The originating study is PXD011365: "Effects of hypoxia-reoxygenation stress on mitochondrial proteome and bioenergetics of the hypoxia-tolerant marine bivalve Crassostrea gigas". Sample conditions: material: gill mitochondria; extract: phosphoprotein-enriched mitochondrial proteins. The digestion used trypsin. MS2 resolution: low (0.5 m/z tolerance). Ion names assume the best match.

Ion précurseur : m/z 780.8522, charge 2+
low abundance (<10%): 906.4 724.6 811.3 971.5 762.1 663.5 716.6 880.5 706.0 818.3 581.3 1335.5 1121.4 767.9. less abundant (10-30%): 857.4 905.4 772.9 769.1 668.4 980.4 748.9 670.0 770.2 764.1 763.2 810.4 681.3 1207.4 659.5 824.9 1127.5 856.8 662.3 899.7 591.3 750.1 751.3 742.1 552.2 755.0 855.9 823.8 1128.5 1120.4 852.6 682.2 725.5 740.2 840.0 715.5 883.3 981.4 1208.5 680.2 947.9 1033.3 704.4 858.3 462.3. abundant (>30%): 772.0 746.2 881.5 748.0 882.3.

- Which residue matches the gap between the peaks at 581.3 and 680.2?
  A gap of 98.9 fits valine (V), residue mass 99.1.

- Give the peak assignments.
  552.2,y4
581.3,b5
662.3,b6-H2O
680.2,b6
681.3,y5
682.2,y5 M+1
772.0,prec-H2O^2
810.4,y6
811.3,y6 M+1
880.5,b8
881.5,y7
882.3,y7 M+1
980.4,y8
981.4,y8 M+1
1127.5,y9
1128.5,y9 M+1

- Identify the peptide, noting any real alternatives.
  M(+15.99)GTQFVAEETEFR
Match confidence: very strong, 99%

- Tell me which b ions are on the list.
  b5, b6 and b8.

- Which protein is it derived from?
  Ig-like domain-containing protein (CGI_10022767, K1RQX8), residues 65 to 77.

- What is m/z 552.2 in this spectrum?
  mz=552.2; ion=y4; description=the last 4 residues (TEFR), charge 1+

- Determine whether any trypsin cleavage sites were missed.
  None.